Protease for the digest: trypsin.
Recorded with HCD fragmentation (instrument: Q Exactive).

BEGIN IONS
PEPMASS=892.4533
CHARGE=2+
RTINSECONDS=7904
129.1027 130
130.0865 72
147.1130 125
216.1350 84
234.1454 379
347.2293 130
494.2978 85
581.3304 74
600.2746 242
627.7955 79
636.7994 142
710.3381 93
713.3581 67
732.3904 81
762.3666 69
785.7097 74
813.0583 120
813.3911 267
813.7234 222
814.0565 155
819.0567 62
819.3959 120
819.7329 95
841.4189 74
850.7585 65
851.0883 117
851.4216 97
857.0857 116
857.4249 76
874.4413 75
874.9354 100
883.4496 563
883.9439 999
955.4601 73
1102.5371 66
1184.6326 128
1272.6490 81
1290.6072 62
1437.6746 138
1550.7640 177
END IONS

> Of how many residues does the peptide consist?
Its length is 15 residues.

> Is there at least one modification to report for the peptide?
Nope.

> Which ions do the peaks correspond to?
147.11 = y(1) +K, 234.15 = y(2) +S, 347.23 = y(3) +I, 494.30 = y(4) +F, 581.33 = y(5) +S, 1184.63 = y(10), 600.27 = b(5), 713.36 = b(6) +I, 841.42 = b(7) +Q, 955.46 = b(8) +N, 1102.54 = b(9) +F, 1290.61 = b(11) +TS, 1437.67 = b(12) +F, 1550.76 = b(13) +I, 819.40 = b(14) 2+ +S, 129.10 = y(1)-H2O, 130.09 = y(1)-NH3, 216.14 = y(2)-H2O, 636.80 = b(11)-H2O 2+, 710.34 = b(12)-H2O 2+, 883.45 = prec-H2O 2+, 883.94 = prec-NH3 2+

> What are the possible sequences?
QREADIQNFTSFISK
P(correct): 99%
Competing matches: none found